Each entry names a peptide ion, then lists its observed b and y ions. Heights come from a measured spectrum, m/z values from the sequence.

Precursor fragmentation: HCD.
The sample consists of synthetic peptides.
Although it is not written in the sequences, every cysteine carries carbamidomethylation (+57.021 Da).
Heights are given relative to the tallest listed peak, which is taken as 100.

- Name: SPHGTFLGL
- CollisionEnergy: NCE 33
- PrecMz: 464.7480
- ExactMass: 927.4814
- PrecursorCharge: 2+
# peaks
189.123; 100 "y2"
132.102; 88 "y1"
627.289; 41 "b6"
797.394; 20 "b8"
740.373; 18 "b7"
480.220; 14 "b5"
322.151; 13 "b3"
379.172; 7 "b4"
302.207; 4 "y3"
185.092; 3 "b2"
744.404; 1 "y7"

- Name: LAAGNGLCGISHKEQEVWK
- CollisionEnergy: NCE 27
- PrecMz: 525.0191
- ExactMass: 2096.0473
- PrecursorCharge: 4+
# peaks
750.867; 100 "y12^2"
638.316; 91 "y17^3"
670.852; 55 "y11^2"
185.128; 53 "b2"
661.995; 31 "y18^3"
835.920; 26 "y14^2"
614.637; 21 "y16^3"
500.914; 21 "y12^3"
585.799; 20 "y9^2"
484.251; 20 "b6"
921.452; 19 "y16^2"
595.630; 17 "y15^3"
807.409; 12 "y13^2"
892.941; 10 "y15^2"
147.113; 9 "y1"
333.192; 8 "y2"
557.615; 7 "y14^3"
642.341; 5 "y10^2"
542.283; 4 "y8^2"
818.404; 4 "y6"
256.166; 3 "b3"
473.753; 3 "y7^2"
956.970; 3 "y17^2"
927.472; 3 "b10"
538.608; 3 "y13^3"
447.570; 2 "y11^3"
597.336; 2 "b7"
390.868; 2 "y9^3"
313.187; 2 "b4"
427.224; 1 "b13^3"
427.230; 1 "b5"

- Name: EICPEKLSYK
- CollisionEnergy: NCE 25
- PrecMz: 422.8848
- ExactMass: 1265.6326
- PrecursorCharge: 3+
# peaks
432.745; 100 "y7^2"
512.760; 35 "y8^2"
638.387; 5 "y5"
397.208; 5 "y3"
510.292; 4 "y4"
147.113; 4 "y1"
767.430; 4 "y6"
199.108; 3 "y3^2"
310.176; 2 "y2"
319.697; 1 "y5^2"
864.483; 1 "y7"
384.219; 1 "y6^2"
569.302; 1 "y9^2"
243.134; 1 "b2"
255.650; 1 "y4^2"
403.165; 1 "b3"
629.260; 1 "b5"

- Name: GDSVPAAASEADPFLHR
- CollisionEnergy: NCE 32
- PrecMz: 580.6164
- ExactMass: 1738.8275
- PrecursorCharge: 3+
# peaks
669.383; 100 "y5"
691.347; 85 "y13^2"
260.088; 38 "b3"
1071.522; 26 "y9"
335.195; 20 "y5^2"
855.447; 18 "y7"
312.178; 16 "y2"
784.397; 16 "y15^2"
784.410; 16 "y6"
1142.559; 14 "y10"
173.056; 14 "b2"
607.302; 14 "y11^2"
175.119; 13 "y1"
1213.596; 13 "y11"
984.490; 13 "y8"
642.820; 10 "y12^2"
425.262; 9 "y3"
527.246; 9 "b6"
598.283; 8 "b7"
359.156; 8 "b4"
571.783; 7 "y10^2"
572.330; 5 "y4"
536.265; 5 "y9^2"
1284.633; 5 "y12"
740.881; 3 "y14^2"
392.709; 2 "y6^2"
428.227; 1 "y7^2"
456.209; 1 "b5"
492.749; 1 "y8^2"

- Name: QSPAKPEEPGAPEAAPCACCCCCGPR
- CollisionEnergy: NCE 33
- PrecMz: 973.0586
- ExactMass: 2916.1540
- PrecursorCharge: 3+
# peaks
1457.467; 100 "y11"
729.237; 79 "y11^2"
1129.346; 24 "y8"
1200.384; 23 "y9"
1092.532; 22 "b11"
969.316; 16 "y7"
1360.414; 15 "y10"
1528.504; 13 "y12"
809.285; 10 "y6"
764.756; 9 "y12^2"
913.322; 9 "y15^2"
216.098; 8 "b2"
329.193; 8 "y3"
489.224; 7 "y4"
867.421; 6 "b8"
1599.541; 5 "y13"
680.711; 5 "y10^2"
272.172; 4 "y2"
649.254; 4 "y5"
659.817; 3 "b13^2"
546.770; 3 "b11^2"